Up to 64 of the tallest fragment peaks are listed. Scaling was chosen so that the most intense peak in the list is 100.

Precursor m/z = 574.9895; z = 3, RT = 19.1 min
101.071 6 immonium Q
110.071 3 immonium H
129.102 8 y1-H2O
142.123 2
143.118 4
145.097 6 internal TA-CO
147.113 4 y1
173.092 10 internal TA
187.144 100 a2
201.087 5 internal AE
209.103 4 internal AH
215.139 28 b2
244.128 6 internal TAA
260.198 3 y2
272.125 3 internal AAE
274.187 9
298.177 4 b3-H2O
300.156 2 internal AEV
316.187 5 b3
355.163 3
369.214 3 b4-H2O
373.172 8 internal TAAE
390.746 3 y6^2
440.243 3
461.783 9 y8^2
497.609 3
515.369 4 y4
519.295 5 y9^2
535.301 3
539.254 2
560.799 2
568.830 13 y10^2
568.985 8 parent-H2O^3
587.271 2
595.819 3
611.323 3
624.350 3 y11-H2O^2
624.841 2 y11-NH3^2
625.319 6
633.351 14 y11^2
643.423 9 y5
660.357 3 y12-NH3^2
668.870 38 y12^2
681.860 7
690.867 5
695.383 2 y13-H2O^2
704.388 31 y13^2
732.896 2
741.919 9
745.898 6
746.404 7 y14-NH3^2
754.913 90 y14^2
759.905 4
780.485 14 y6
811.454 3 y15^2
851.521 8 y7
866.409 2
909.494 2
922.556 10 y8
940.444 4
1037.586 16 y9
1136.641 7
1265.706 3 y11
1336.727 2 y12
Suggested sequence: TLTAAEVDAAHQRVLK (0.99)
Chemical formula: C74H127N23O24 | Mass error: +2.5 ppm | Matched intensity: 85% | Backbone bonds with an ion: 14 of 15 | From protein: Phenylalanine--tRNA ligase beta subunit (pheT, B2UP38) | Position in protein: 812-827 | Protein's organism: Akkermansia muciniphila | Precursor neutral mass: 1721.947 Da | Stretches of unproven order: R13-V14

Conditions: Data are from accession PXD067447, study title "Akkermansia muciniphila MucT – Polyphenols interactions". Organism(s): Akkermansia muciniphila ATCC BAA-835. Conditions of this sample: strain: MucT (ATCC BAA-835); material: cells; medium: basal medium; treatment: vehicle control; time: 21 h. Enzyme used for proteolysis: trypsin. Instrument: Orbitrap Exploris 480, HCD.